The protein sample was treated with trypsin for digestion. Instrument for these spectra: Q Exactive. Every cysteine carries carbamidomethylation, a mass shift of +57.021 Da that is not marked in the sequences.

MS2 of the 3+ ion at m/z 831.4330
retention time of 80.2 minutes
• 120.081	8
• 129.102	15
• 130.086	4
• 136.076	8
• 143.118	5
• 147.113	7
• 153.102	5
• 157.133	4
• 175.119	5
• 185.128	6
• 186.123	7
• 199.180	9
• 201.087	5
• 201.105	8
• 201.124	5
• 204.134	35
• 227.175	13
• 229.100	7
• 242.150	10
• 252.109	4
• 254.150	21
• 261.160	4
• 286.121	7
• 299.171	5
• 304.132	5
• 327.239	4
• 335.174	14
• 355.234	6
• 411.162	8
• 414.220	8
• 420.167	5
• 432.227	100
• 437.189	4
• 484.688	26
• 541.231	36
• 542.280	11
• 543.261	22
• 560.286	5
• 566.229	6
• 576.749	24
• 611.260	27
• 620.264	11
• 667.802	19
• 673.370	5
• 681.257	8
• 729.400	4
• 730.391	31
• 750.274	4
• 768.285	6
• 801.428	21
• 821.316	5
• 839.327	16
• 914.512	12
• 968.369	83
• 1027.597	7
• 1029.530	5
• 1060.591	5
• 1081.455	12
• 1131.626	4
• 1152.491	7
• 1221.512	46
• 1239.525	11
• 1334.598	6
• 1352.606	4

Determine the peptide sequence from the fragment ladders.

Neutral precursor mass: 2491.277 Da, from m/z 831.4330 at charge 3+.

y series, C-terminal end first, starting from the mass of water plus a proton (19.018):
y1 147.113: +128.095 = K
y2 204.134: +57.021 = G
y3 335.174: +131.040 = M
y4 432.227: +97.053 = P
y5 560.286: +128.059 = Q
y6 673.370: +113.084 = L/I
y7 730.391: +57.021 = G
y8 801.428: +71.037 = A
y9 914.512: +113.084 = L/I
y10 1027.597: +113.085 = L/I
Delta mass, final y ion to intact peptide (MH+): 1464.69 = an unassigned stretch

Series: b; read from: N-terminus; start: a proton (1.007):
b2 252.109: +251.102 = possibly H + N (order not shown)
b4 437.189: +185.080 = possibly A + N, or G + Q (order not shown)
b5 566.229: +129.040 = E
b6 681.257: +115.028 = D
b7 768.285: +87.028 = S
b8 839.327: +71.042 = A
b9 968.369: +129.042 = E
b10 1081.455: +113.086 = L/I
b11 1152.491: +71.036 = A
b12 1239.525: +87.034 = S
b13 1352.606: +113.081 = L/I

b 1352.606 plus y 1027.597 differs from the neutral mass plus two protons by 113.09 = L/I

Result: [251.102 Da][185.080 Da]EDSAELASLLLLAGLQPMGK, incomplete where a mass is shown. I and L are not distinguished.

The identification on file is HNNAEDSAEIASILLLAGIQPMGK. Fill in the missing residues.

The gap of 251.102 is HN, calculated 251.102.
The gap of 185.080 is NA, calculated 185.080.
Peptide mass: 2491.274 Da (calculated).

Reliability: very strong
Fragment ions: 432.227 is y4 | 968.369 is b9 | 1221.512 is b12-H2O | 541.231 is b10++ | 204.134 is y2 | 730.391 is y7 | 611.260 is b12-H2O++ | 484.688 is b9++ | 576.749 is b11++ | 543.261 is y5-NH3 | 801.428 is y8 | 667.802 is b13-H2O++ | 839.327 is b8 | 129.102 is y1-H2O | 335.174 is y3 | 227.175 is internal IL | 1081.455 is b10 | 914.512 is y9 | 1239.525 is b12 | 620.264 is b12++ | 242.150 is internal IQ | 199.180 is internal IL-CO | 411.162 is b8-H2O++ | 201.105 is internal PM-CO | 681.257 is b6 | 1027.597 is y10 | 186.123 is y2-H2O | 1152.491 is b11 | 147.113 is y1 | 229.100 is internal PM | 286.121 is internal PMG | 185.128 is internal IA | 768.285 is b7 | 566.229 is b5 | 1334.598 is b13-H2O | 355.234 is internal LLAG | 673.370 is y6 | 299.171 is internal GIQ | 560.286 is y5 | 821.316 is b8-H2O | 420.167 is b8++ | 201.087 is internal AE | 201.124 is internal SI | 130.086 is y1-NH3 | 252.109 is b2 | 437.189 is b4 | 750.274 is b7-H2O | 157.133 is internal IA-CO | 1352.606 is b13